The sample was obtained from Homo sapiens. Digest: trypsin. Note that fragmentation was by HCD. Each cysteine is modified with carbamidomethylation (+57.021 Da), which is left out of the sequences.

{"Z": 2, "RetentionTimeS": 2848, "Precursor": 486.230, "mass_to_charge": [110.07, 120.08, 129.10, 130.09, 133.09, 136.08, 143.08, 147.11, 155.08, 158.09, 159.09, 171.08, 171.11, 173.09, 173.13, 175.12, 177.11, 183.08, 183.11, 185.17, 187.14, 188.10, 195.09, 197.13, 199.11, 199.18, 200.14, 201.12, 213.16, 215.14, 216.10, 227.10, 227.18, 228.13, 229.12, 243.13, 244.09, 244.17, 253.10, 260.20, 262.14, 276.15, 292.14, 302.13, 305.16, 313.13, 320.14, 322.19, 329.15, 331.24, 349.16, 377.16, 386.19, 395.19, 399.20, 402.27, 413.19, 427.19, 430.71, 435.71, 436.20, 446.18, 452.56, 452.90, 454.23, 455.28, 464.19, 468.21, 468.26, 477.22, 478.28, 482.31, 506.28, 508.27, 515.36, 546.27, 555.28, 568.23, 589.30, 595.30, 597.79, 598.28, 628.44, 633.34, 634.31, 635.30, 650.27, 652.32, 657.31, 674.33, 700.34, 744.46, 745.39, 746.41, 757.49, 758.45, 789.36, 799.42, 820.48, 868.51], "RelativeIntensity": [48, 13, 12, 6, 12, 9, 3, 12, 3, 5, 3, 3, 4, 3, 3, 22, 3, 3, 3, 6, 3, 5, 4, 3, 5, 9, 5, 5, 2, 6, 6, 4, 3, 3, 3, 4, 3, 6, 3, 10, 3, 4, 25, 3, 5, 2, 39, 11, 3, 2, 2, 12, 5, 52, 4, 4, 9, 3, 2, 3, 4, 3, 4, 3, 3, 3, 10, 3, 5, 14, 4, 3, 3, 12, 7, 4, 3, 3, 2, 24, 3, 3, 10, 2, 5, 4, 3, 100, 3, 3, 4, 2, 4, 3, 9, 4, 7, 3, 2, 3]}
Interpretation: (pyro)-QAHGSWFR
P(correct): 0.99
Close rivals: n/a
Modifications: cyclisation to pyroglutamate on the N-terminus; Intensity explained: 58%; Backbone bonds with an ion: 7 of 7; Measured neutral mass: 970.445 Da; Order taken from the database: none
Peak assignments:
110.07 imm(H)
120.08 imm(F)
155.08 a(2)
158.09 y(1)-NH3
159.09 imm(W)
175.12 y(1)
183.08 b(2)
195.09 internal HG
292.14 a(3)
302.13 b(3)-H2O
305.16 y(2)-NH3
320.14 b(3)
322.19 y(2)
349.16 a(4)
377.16 b(4)
386.19 y(6)-H2O 2+
395.19 y(6) 2+
430.71 y(7) 2+
436.20 a(5)
446.18 b(5)-H2O
464.19 b(5)
477.22 precursor-H2O 2+
508.27 y(3)
595.30 y(4)
634.31 y(5)-H2O
635.30 y(5)-NH3
650.27 b(6)
652.32 y(5)